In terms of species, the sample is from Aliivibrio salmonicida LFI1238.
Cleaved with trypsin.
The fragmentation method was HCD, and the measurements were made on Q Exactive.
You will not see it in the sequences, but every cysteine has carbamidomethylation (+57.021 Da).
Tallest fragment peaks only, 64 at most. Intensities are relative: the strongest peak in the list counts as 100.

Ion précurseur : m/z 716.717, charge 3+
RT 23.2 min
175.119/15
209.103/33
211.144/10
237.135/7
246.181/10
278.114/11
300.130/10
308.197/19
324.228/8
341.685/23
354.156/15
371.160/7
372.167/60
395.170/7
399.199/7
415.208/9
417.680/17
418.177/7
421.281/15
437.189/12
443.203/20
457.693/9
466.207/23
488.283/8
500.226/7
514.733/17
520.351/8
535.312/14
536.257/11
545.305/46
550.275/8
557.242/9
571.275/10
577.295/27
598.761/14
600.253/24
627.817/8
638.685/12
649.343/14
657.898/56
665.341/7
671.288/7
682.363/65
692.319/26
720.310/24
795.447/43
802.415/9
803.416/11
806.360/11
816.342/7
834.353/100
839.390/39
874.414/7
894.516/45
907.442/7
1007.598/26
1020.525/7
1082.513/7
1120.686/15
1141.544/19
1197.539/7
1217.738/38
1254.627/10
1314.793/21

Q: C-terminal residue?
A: Lysine (K)

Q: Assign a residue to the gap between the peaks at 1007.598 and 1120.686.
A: A residue mass of 113.084, that of leucine or isoleucine (L/I), matches the observed gap of 113.088.

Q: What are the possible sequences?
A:
#1 YAHAGGYNPPLIVIHGNQVK	0.99

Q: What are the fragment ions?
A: 209.103 [int. AH], 211.144 [int. PL], 246.181 [y2], 278.114 [int. YN], 300.130 [int. GNQ], 308.197 [int. PPL], 324.228 [int. PLI], 341.685 [y6 2+], 354.156 [b3-H2O], 372.167 [b3], 399.199 [int. GNQV], 415.208 [a4], 417.680 [b8 2+], 421.281 [int. PPLI], 437.189 [int. HGNQ], 443.203 [b4], 457.693 [b9-NH3 2+], 466.207 [b9 2+], 488.283 [y4], 500.226 [b5], 514.733 [b10 2+], 520.351 [int. PPLIV], 545.305 [y5], 557.242 [b6], 571.275 [b11 2+], 627.817 [b12 2+], 638.685 [y18 3+], 657.898 [y12 2+], 665.341 [y6-NH3], 682.363 [y6], 692.319 [a7], 720.310 [b7], 795.447 [y7], 806.360 [a8], 816.342 [b8-H2O], 834.353 [b8], 894.516 [y8], 1007.598 [y9], 1120.686 [y10], 1141.544 [b11], 1217.738 [y11], 1254.627 [b12], 1314.793 [y12]